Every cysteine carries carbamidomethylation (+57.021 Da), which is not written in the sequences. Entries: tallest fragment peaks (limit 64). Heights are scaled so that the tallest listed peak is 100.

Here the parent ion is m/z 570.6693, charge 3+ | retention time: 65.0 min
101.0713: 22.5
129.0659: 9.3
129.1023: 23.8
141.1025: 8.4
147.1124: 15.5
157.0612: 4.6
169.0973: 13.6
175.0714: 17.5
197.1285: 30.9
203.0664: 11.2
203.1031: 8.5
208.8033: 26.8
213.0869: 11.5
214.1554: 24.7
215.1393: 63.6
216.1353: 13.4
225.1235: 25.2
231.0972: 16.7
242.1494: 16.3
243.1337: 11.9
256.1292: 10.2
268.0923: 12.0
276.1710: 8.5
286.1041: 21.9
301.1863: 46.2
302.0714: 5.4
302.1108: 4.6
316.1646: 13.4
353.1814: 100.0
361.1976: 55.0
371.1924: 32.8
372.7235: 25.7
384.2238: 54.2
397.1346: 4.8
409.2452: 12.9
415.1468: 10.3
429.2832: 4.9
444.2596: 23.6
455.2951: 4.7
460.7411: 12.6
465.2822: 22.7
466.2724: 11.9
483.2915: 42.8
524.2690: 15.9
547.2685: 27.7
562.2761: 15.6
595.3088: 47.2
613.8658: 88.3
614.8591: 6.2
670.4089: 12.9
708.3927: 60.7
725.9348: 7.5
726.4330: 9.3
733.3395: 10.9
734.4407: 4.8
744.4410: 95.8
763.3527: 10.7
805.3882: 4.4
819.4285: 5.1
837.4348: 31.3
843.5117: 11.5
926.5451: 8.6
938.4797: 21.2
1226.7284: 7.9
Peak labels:
147.1124,y1
301.1863,y3
429.2832,y4
744.4410,y7
372.7235,y7^2+
843.5117,y8
1226.7284,y12
613.8658,y12^2+
670.4089,y13^2+
734.4407,y14^2+
243.1337,b2
371.1924,b3
129.1023,y1-H2O
225.1235,b2-H2O
353.1814,b3-H2O
215.1393,a2
256.1292,int(PAS)
316.1646,int(PAF)
384.2238,int(PASK)
444.2596,int(PAFK)
483.2915,int(PASKV)
101.0713,imm(Q)
Proposed sequence: EIQIPASKVPAFKPGK, firm, 99%
Chemical formula: C80H132N20O21; Calculated monoisotopic mass: 1708.9876 Da; Backbone bonds with an ion: 8 of 15; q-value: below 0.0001; Precursor neutral mass: 1708.986 Da; Order not shown by the fragments: E1-I2, P5-K8, P10-F12, P14-G15
Probable second peptide in the scan: DSTELADYVK (2+), giving b2 203.0664, y3 409.2452, y4 524.2690, y5 595.3088, y6 708.3927, y7 837.4348, y8 938.4797

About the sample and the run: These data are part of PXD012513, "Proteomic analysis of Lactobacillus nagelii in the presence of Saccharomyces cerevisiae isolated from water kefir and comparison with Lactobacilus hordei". Conditions of this sample: organism: Liquorilactobacillus hordei; strain: TMW 1.1822; material: whole culture cells; treatment: none (single culture); time: 10 hour; medium: water kefir medium. Protein cleavage by trypsin. The mass spectrometer used was Q Exactive HF, with HCD as the fragmentation method.